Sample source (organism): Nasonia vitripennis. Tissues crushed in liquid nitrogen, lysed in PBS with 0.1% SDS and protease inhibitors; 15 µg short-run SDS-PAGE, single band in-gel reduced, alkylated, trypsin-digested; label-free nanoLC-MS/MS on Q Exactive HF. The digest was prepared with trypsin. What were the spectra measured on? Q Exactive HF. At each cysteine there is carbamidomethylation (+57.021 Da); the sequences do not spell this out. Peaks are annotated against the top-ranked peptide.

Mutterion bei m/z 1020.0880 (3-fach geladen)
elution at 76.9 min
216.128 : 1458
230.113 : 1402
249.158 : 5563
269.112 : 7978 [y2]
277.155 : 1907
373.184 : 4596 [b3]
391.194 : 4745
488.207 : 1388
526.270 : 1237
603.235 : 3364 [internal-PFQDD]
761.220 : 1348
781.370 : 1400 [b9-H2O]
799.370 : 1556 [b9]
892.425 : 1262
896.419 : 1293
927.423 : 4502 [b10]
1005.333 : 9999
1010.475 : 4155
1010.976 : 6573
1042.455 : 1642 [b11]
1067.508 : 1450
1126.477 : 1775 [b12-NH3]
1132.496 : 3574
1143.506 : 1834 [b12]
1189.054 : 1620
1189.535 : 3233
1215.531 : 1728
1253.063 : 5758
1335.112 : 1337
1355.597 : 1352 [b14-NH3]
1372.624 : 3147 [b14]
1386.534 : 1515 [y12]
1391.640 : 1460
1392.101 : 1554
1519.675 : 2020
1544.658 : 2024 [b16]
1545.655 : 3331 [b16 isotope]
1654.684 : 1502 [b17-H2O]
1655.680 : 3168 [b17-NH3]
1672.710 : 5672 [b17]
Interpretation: FPQSGPGGAQDTTQGDQPFQDDGDDDLYS
Confidence in the match: high
Molecular formula: C128H180N34O54 | Precursor mass error: +1.2 ppm | Intensity explained: 43% | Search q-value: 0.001 | Protein's organism: Nasonia vitripennis | Precursor neutral mass: 3057.242 Da